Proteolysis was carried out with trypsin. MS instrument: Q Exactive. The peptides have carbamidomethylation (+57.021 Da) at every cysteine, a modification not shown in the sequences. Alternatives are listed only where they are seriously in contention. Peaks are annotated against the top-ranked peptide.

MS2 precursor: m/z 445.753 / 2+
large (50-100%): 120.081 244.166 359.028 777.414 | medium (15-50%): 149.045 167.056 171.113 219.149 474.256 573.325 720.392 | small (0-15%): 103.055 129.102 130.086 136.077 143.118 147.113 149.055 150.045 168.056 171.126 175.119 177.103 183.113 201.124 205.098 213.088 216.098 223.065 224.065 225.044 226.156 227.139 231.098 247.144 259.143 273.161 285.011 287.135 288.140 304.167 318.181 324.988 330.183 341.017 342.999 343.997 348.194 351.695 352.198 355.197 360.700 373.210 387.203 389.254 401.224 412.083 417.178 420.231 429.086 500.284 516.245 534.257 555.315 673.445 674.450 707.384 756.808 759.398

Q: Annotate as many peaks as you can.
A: 147.113 [y1] | 244.166 [y2] | 373.210 [y3] | 474.256 [y4] | 573.325 [y5] | 720.392 [y6] | 360.700 [y6(2+)] | 777.414 [y7] | 171.113 [b2] | 318.181 [b3] | 129.102 [y1-H2O] | 130.086 [y1-NH3] | 226.156 [y2-H2O] | 227.139 [y2-NH3] | 355.197 [y3-H2O] | 555.315 [y5-H2O] | 351.695 [y6-H2O(2+)] | 759.398 [y7-H2O] | 500.284 [b5-H2O] | 143.118 [a2] | 177.103 [internal GF-CO] | 183.113 [internal VT-H2O] | 201.124 [internal VT] | 205.098 [internal GF] | 213.088 [internal TE-H2O] | 219.149 [internal FV-CO] | 231.098 [internal TE] | 247.144 [internal FV] | 304.167 [internal GFV] | 330.183 [internal FVT-H2O] | 348.194 [internal FVT] | 120.081 [immonium F]

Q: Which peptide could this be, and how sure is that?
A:
#1 LGFVTEPK: firm, 99%